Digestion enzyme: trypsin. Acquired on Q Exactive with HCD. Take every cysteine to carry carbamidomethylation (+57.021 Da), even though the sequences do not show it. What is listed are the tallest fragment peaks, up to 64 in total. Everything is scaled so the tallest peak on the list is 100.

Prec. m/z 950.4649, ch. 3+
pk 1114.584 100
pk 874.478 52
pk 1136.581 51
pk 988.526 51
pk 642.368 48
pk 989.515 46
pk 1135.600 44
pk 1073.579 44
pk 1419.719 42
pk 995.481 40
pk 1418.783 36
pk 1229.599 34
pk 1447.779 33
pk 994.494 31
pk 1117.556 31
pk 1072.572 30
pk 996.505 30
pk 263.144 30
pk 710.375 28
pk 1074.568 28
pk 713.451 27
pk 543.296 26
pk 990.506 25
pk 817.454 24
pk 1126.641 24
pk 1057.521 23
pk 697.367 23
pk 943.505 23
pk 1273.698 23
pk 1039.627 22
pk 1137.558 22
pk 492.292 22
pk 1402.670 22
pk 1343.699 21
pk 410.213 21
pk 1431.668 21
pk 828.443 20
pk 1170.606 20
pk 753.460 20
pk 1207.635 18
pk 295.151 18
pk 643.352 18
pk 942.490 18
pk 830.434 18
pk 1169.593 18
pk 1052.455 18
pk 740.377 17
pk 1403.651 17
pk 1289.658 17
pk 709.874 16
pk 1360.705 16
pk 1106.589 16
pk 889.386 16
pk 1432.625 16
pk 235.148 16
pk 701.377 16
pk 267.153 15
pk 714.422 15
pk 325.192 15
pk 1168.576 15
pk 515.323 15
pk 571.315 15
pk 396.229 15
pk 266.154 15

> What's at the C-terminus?
Lysine (K)

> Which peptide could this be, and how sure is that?
APNLFVWNDMNEPSVFNGPEVTMLK
ID confidence: 90%

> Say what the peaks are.
int(PNL) = 325.192; b4 = 396.229; y4 = 492.292; b5 = 543.296; b6 = 642.368; y13-17^2 = 701.377; y13^2 = 709.874; y13^2+i = 710.375; y7 = 817.454; b7 = 828.443; y8 = 874.478; b8 = 942.490; y9 = 988.526; b9 = 1057.521; y10 = 1135.600; a12 = 1403.651; b12 = 1431.668